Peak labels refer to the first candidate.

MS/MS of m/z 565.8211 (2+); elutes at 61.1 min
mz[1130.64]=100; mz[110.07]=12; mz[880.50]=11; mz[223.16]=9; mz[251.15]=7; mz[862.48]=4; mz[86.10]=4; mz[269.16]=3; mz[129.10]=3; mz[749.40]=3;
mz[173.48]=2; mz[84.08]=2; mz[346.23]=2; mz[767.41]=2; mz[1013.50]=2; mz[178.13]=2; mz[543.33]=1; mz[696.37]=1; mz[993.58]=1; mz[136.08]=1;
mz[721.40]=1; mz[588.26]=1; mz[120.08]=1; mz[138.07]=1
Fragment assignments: p at 1130.64; immonium H at 110.07; y(9) at 880.50; a(2) at 223.16; b(2) at 251.15; b(9) at 862.48; immonium L/I at 86.10; y(2) at 269.16; b(8) at 749.40; b(3)-H2O at 346.23; y(8) at 767.41; y(7) at 696.37; y(10) at 993.58; a(8) at 721.40
Possible sequences:
1. HIIAGAGELHL	very strong, 99%
Modified residues: none | Elemental formula: C51H83N15O14 | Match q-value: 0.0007 | Protein's organism: Homo sapiens | Observed mass: 1129.628 Da

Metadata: Sample species: Homo sapiens. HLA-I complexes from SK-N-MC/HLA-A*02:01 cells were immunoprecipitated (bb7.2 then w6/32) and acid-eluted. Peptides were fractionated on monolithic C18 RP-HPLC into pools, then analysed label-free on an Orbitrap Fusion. Experimental condition: run type: fraction series; strain: SK-N-MC expressing HLA-A*02:01; material: cells; health: Ewing sarcoma; treatment: untreated; extract: HLA class I peptides (bb7.2 immunoprecipitation); fraction: 3. No protease was added before measurement. The instrument was Orbitrap Fusion.